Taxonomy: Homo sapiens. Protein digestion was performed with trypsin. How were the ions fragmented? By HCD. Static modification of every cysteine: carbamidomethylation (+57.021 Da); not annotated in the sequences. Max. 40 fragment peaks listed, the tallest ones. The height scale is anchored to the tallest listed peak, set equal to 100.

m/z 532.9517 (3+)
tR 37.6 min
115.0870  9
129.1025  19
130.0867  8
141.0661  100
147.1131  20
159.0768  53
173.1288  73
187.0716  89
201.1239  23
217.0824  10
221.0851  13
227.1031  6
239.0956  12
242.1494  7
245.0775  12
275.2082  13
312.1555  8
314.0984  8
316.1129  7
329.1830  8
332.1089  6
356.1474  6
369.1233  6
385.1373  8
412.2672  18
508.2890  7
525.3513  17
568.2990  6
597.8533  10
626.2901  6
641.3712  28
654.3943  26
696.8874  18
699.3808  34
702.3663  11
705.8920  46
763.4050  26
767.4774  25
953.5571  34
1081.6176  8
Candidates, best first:
1) ADESIQWLEIHKK [99%]
Mods: none; Molecular formula: C72H113N19O22; Calculated mass: 1595.8308 Da; Mass error: +1.6 ppm; Matched intensity: 74%; Bond coverage: 12 of 12; From protein: Protein FAM161B (FAM161B, Q96MY7); Neutral mass: 1595.833 Da
Matched peaks: 147.1131 is y1, 275.2082 is y2, 412.2672 is y3, 525.3513 is y4, 654.3943 is y5, 767.4774 is y6, 953.5571 is y7, 1081.6176 is y8, 597.8533 is y9++, 641.3712 is y10++, 705.8920 is y11++, 763.4050 is y12++, 187.0716 is b2, 316.1129 is b3, 129.1025 is y1-H2O, 130.0867 is y1-NH3, 696.8874 is y11-H2O++, 385.1373 is b4-H2O, 159.0768 is a2, 173.1288 is SI-CO internal, 201.1239 is SI internal, 217.0824 is ES internal, 242.1494 is IQ internal, 245.0775 is DE internal, 314.0984 is DES-H2O internal, 329.1830 is SIQ internal, 332.1089 is DES internal, 508.2890 is EIHK internal